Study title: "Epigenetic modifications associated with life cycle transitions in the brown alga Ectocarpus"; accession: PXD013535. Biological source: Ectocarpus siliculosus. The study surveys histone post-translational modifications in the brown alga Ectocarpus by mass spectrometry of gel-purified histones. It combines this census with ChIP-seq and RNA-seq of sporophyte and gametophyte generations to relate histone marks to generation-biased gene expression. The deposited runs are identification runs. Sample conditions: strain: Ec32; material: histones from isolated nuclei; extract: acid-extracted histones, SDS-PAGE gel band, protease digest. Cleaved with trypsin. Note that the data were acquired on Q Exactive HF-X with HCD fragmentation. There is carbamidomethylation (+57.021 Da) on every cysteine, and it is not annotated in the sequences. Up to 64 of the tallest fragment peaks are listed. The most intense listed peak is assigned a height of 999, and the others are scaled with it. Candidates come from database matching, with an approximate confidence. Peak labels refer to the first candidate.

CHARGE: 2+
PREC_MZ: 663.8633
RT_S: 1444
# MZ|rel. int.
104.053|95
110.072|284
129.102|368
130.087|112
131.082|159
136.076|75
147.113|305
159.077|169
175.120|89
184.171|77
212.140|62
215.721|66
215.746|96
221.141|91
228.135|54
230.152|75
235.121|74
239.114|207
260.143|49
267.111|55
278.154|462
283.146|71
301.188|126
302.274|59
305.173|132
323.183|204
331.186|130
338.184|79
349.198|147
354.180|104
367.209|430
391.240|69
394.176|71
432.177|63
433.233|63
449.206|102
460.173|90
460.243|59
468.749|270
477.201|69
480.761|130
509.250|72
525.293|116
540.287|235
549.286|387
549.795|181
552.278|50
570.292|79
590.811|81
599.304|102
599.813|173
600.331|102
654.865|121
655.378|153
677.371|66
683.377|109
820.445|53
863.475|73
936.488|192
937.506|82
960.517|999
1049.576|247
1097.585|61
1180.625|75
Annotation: 147.11 -> y1 +K, 278.15 -> y2 +M, 391.24 -> y3 +I, 677.37 -> y6 +SQA, 863.48 -> y8 +SV, 960.52 -> y9 +P, 480.76 -> y9²⁺, 1097.59 -> y10 +H, 549.29 -> y10²⁺, 599.81 -> y11²⁺ +T, 230.15 -> b2 +KT, 367.21 -> b3 +H, 433.23 -> b8²⁺, 936.49 -> b9 +A, 468.75 -> b9²⁺, 1049.58 -> b10 +I, 525.29 -> b10²⁺, 1180.63 -> b11 +M, 590.81 -> b11²⁺, 129.10 -> y1-H2O, 130.09 -> y1-NH3, 260.14 -> y2-H2O, 540.29 -> y10-H2O²⁺, 212.14 -> b2-H2O, 349.20 -> b3-H2O, 460.24 -> b9-NH3²⁺, 654.87 -> precursor-H2O²⁺, 235.12 -> internal HP, 239.11 -> internal TH, 570.29 -> internal PSVSQA, 104.05 -> imm M, 110.07 -> imm H
Hits: {"KTHPSVSQAIMK": "99%"}
Modifications: none
Molecular formula: C57H99N17O17S
Theoretical neutral mass: 1325.7126 Da
Matched intensity: 66%
Bond coverage: 9 of 11
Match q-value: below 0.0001
Protein match: 60S ribosomal protein L28, putative (Esi_0168_0020, D8LGI5)
Location: 97-108